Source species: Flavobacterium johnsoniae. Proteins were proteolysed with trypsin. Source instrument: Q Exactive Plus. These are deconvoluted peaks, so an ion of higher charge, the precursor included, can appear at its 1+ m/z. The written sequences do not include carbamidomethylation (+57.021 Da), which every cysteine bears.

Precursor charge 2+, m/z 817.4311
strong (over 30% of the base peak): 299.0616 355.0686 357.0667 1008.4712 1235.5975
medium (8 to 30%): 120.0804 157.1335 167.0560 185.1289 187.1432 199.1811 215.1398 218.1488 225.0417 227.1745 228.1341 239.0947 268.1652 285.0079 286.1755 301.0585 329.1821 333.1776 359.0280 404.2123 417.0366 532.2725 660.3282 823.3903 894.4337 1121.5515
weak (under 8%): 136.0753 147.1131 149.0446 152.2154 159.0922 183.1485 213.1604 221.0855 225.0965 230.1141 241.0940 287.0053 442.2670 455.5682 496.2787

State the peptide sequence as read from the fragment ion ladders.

The neutral mass is 1632.848 Da for the 2+ precursor at m/z 817.4311.

y series, read from the C-terminus, beginning at water plus a proton (19.018):
y1 147.1131: +128.0953 = K
y2 218.1488: +71.0357 = A
y3 333.1776: +115.0288 = D
y4 404.2123: +71.0347 = A
y5 532.2725: +128.0602 = Q
y6 660.3282: +128.0557 = Q
y7 823.3903: +163.0621 = Y
y8 894.4337: +71.0434 = A
y9 1008.4712: +114.0375 = N
y10 1121.5515: +113.0803 = L/I
y11 1235.5975: +114.0460 = N
How far from the last y ion to MH+? 398.26 = a gap, left open

Reading from the N-terminal end, the b series starts at a proton (1.007):
b2 185.1289: +184.1216 = possibly A + L/I (order not shown)
b3 286.1755: +101.0466 = T

The complement of y 1235.5975 lies 113.09 from b 286.1755: L/I

Together the steps give <gap 184.1216>TLNLNAYQQADAK, with each open stretch written as its mass. I and L are not distinguished.

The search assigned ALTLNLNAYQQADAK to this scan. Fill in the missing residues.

- AL: calculated 184.121, observed 184.1216
Whole peptide: calculated 1632.847 Da, measured 1632.848.

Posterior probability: 99%
Fragment matches:
- y1, 147.1131
- y2, 218.1488
- y3, 333.1776
- y4, 404.2123
- y5, 532.2725
- y6, 660.3282
- y7, 823.3903
- y8, 894.4337
- y9, 1008.4712
- y10, 1121.5515
- y11, 1235.5975
- b2, 185.1289
- b3, 286.1755
- b3-18, 268.1652
- b5-17, 496.2787
- a2, 157.1335
- int. LT-28, 187.1432
- int. LT, 215.1398
- int. LN, 228.1341
- int. TLN, 329.1821
- int. LTLN, 442.2670
- imm(Y), 136.0753